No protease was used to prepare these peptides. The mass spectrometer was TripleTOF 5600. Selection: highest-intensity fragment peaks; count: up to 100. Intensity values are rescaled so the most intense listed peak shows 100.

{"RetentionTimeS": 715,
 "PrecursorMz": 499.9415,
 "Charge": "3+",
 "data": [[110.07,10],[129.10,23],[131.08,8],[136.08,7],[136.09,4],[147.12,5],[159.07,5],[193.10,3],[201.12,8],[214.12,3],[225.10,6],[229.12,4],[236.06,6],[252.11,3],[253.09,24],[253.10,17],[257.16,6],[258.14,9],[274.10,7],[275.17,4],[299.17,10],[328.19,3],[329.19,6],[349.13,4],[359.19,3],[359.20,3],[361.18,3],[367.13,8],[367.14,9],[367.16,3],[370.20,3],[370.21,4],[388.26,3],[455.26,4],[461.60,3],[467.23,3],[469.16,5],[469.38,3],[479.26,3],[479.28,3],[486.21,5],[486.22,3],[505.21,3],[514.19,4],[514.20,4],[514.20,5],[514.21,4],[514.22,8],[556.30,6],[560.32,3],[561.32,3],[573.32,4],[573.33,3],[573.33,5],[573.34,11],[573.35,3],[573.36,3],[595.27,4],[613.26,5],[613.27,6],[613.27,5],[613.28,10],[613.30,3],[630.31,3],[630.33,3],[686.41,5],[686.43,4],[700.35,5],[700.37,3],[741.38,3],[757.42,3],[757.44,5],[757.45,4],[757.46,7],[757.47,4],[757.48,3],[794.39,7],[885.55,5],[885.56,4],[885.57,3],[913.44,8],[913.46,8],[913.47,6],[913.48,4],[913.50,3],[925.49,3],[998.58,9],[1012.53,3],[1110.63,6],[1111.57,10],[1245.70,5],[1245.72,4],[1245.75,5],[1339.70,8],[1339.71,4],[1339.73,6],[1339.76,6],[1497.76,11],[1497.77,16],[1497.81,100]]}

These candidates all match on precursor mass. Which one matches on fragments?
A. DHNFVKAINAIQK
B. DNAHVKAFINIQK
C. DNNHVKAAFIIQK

A, DHNFVKAINAIQK. Looking at matched b and y ions, we get 14 for A, 3 for B and 3 for C.

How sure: confident
Annotation: b2 at 253.09; y1-H2O at 129.10; H immonium at 110.07; b3 at 367.14; y2-NH3 at 258.14; y7 at 757.46; b7-H2O at 794.39; y5-NH3 at 556.30; a2 at 225.10; y2-H2O at 257.16; a4 at 486.21; y5 at 573.33; y8 at 885.55; b4 at 514.20; b5 at 613.27; y1 at 147.12; y6 at 686.43; y11 at 1245.72; b5-H2O at 595.27; y2 at 275.17; b3-H2O at 349.13; y12(3+) at 461.60; b6 at 741.38; b8 at 925.49; y3 at 388.26